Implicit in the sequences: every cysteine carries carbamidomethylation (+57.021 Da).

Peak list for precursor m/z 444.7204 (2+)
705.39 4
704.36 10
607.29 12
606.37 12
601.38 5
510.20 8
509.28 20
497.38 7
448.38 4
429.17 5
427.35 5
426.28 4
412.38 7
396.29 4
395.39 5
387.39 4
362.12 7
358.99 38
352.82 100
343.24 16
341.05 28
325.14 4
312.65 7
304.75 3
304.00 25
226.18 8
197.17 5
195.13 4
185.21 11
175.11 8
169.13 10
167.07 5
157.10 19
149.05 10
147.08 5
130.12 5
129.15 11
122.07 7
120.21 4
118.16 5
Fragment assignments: 352.82 y6++, 304.00 y6-H3PO4++ or y5++, 509.28 y5-H3PO4+, 157.10 y1-H2O+ or a2+, 343.24 y3+, 606.37 y6-H3PO4+, 607.29 y5+, 185.21 b2+, 704.36 y6+, 510.20 y4+, 175.11 y1+, 412.38 y4-H3PO4+, 167.07 b2-H2O+, 448.38 b5-H3PO4+, 705.39 y6+ 13C, 325.14 y3-H2O+
Peptide call: LAPPS(ph)PAR (very strong, 99%)
Molecular formula: C36H62N11O13P; Calculated mass: 887.4266 Da; Precursor error: -0.4 ppm; Bond coverage: 5 of 7; Organism: Homo sapiens; Precursor neutral mass: 887.426 Da; Order not fixed by the main ion series: L1-A2, P6-A7

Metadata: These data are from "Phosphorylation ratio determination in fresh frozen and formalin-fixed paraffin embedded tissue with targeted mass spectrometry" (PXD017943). Sample: Homo sapiens. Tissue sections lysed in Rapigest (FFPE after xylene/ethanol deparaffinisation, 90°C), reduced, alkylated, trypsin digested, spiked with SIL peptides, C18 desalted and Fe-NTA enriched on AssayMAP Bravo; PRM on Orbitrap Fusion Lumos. Sample conditions: material: formalin-fixed paraffin-embedded brain tissue; clinical group: normal brain. MS/MS acquired on Orbitrap Fusion Lumos. The fragment scans are low resolution (about ±0.5 m/z).